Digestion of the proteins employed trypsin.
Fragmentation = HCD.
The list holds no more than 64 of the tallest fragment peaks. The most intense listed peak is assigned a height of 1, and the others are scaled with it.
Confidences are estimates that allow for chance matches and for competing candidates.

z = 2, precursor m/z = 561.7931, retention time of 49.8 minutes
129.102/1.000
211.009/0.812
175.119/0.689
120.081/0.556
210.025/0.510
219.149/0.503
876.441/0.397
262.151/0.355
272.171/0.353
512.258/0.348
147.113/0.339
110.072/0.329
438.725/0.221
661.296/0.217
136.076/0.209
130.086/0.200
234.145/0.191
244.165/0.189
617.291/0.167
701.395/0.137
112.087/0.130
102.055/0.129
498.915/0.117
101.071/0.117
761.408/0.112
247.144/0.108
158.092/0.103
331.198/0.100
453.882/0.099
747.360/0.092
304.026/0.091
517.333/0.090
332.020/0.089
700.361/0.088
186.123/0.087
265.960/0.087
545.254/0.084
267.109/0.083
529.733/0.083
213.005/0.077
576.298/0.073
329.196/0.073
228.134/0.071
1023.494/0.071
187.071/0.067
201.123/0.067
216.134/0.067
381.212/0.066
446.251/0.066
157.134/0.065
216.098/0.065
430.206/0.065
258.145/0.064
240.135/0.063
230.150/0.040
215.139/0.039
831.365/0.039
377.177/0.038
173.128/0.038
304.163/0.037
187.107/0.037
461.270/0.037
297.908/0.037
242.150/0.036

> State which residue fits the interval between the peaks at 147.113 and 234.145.
The spacing of 87.032 matches serine (S), whose residue mass is 87.032.

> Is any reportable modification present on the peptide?
Yes: deamidation on N3.

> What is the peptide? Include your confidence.
VFN(deam)GKDNISK (almost certain)

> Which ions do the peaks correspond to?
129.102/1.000 y1-H2O
211.009/0.812 ?
175.119/0.689 ?
120.081/0.556 immonium F
210.025/0.510 ?
219.149/0.503 a2
876.441/0.397 y8
262.151/0.355 ?
272.171/0.353 ?
512.258/0.348 y9^2+
147.113/0.339 y1
110.072/0.329 ?
438.725/0.221 y8^2+
661.296/0.217 ?
136.076/0.209 ?
130.086/0.200 y1-NH3
234.145/0.191 y2
244.165/0.189 ?
617.291/0.167 ?
701.395/0.137 ?
112.087/0.130 ?
102.055/0.129 ?
498.915/0.117 ?
101.071/0.117 ?
761.408/0.112 y7
247.144/0.108 b2
158.092/0.103 ?
331.198/0.100 ?
453.882/0.099 ?
747.360/0.092 ?
304.026/0.091 ?
517.333/0.090 ?
332.020/0.089 ?
700.361/0.088 ?
186.123/0.087 ?
265.960/0.087 ?
545.254/0.084 ?
267.109/0.083 ?
529.733/0.083 ?
213.005/0.077 ?
576.298/0.073 y5
329.196/0.073 ?
228.134/0.071 ?
1023.494/0.071 ?
187.071/0.067 ?
201.123/0.067 ?
216.134/0.067 y2-H2O
381.212/0.066 y7^2+
446.251/0.066 ?
157.134/0.065 ?
216.098/0.065 ?
430.206/0.065 y8-NH3^2+
258.145/0.064 ?
240.135/0.063 ?
230.150/0.040 ?
215.139/0.039 ?
831.365/0.039 ?
377.177/0.038 ?
173.128/0.038 ?
304.163/0.037 ?
187.107/0.037 ?
461.270/0.037 y4
297.908/0.037 ?
242.150/0.036 ?

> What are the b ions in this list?
b2.